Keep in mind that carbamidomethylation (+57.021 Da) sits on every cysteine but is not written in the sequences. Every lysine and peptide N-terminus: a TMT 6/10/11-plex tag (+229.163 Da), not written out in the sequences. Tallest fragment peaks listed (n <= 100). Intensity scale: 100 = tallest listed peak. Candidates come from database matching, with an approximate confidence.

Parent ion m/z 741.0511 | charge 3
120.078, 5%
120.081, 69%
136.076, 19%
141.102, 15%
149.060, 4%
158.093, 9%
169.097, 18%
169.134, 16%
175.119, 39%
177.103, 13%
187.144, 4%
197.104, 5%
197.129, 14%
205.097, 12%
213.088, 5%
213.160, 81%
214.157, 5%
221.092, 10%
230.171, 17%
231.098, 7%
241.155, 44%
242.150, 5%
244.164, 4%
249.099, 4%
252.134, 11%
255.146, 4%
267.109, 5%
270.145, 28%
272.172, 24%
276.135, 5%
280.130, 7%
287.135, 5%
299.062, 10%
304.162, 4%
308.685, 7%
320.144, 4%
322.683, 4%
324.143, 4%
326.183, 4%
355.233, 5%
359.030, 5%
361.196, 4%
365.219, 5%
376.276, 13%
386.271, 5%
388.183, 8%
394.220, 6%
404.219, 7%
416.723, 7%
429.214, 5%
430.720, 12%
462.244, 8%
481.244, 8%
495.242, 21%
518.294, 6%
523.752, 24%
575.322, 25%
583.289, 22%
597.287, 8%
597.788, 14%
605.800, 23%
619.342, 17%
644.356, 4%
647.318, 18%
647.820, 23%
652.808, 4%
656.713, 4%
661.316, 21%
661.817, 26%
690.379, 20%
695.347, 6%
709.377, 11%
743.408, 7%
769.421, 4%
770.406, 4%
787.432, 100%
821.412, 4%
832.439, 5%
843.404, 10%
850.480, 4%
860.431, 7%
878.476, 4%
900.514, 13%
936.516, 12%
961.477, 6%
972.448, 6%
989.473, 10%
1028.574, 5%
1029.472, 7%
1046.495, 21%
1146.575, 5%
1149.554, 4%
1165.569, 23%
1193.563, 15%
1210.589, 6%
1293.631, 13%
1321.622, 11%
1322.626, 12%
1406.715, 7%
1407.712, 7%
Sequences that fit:
1. REESEEGFQIPATITER | near certain, 99%
Modified residues: only the fixed ones
Elemental formula: C92[13C]4H154N25[15N]O34
Calculated mass: 2220.1225 Da
Error: +4.0 ppm
Matched intensity: 50%
Bond coverage: 13 of 16
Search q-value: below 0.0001
From protein: Serine/threonine-protein kinase DCLK1 (Dclk1, Q9JLM8)
Organism: Mus musculus
Measured neutral mass: 2220.131 Da
Order not fixed by the main ion series: S4-E5, I14-T15
Marked peaks: y7 at 787.432, Imm-F at 120.081, y1 at 175.119, internal PAT at 270.145, b9^2 M+1 at 661.817, b7^2 at 523.752, a8 at 1165.569, b7 at 1046.495, b9^2 at 661.316, b6^2 at 495.242, y6 at 690.379, y5 at 619.342, whole tag at 230.171, b8 at 1193.563, a9 at 1293.631, y8 at 900.514, b5^2 at 430.720, b9 M+1 at 1322.626, b9 at 1321.622, internal PAT-18 at 252.134, b6 at 989.473, b5-17 at 843.404, y1-17 at 158.093, y3-17 at 388.183, b8^2 at 597.287, b7-17 at 1029.472, b5 at 860.431, b6-17 at 972.448, y4 at 518.294, a6 at 961.477, y7^2 at 394.220, y2-17 at 287.135, a5 at 832.439, b1 at 386.271, y9 at 1028.574, y2 at 304.162, b9-17^2 at 652.808, y7-17 at 770.406, y7-18 at 769.421, b3^2 at 322.683, b3 at 644.356

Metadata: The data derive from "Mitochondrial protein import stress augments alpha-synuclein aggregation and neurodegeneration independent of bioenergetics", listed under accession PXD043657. This one is from Mus musculus. Experimental condition: material: spinal cord, Triton X-100 insoluble fraction; extract: 0.5% Triton X-100 insoluble fraction. The peptides come from proteins digested with trypsin. Instrument = Orbitrap Fusion Lumos.